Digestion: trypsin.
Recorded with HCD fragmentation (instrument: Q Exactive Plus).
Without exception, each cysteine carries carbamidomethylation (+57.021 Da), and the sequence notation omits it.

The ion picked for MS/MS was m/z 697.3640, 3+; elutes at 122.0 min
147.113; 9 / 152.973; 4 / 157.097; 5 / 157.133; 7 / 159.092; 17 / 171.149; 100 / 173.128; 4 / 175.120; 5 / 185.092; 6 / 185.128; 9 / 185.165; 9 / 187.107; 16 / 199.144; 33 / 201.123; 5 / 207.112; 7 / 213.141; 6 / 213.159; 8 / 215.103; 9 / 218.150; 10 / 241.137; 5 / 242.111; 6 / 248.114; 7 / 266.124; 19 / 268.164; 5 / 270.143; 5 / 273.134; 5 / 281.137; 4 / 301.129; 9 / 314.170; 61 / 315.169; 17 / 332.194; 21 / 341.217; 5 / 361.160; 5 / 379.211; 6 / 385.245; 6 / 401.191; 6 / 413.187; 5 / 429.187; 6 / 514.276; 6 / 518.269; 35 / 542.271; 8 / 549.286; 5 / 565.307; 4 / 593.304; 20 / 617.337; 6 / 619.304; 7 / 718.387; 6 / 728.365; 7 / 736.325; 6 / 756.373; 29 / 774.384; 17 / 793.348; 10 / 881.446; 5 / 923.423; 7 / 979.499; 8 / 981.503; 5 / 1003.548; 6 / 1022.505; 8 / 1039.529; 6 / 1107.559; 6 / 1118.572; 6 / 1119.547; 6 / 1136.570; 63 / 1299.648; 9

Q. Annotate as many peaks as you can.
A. y1 147.113 | y2 218.150 | y3 332.194 | y4 518.269 | y5 617.337 | y6 718.387 | y7 881.446 | y9 1039.529 | y10 1136.570 | y11 1299.648 | b2 199.144 | b3 314.170 | y2-NH3 201.123 | y3-NH3 315.169 | y9-NH3 1022.505 | y10-H2O 1118.572 | y10-NH3 1119.547 | b14-H2O 2+ 728.365 | a2 171.149 | internal VI-CO 185.165 | internal VD-CO 187.107 | internal VI 213.159 | internal VD 215.103 | internal GAH 266.124 | internal HY-CO 273.134 | internal HY 301.129 | internal VIGA 341.217 | internal IGAH 379.211 | internal GAHY 429.187 | internal PGTYTV 619.304 | immonium W 159.092

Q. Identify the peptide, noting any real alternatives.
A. VVDVIGAHYPGTYTVWNAK
Posterior probability: 99%

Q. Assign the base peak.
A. m/z 171.149 is a2: the first 2 residues (VV), charge 1+, minus CO.

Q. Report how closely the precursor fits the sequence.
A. Error in ppm: +3.3 (calculated m/z 697.3617).

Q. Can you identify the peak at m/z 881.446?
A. At m/z 881.446: y7, corresponding to the last 7 residues (YTVWNAK), charge 1+.

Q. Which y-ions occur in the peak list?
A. y1, y2, y3, y4, y5, y6, y7, y9, y10 and y11.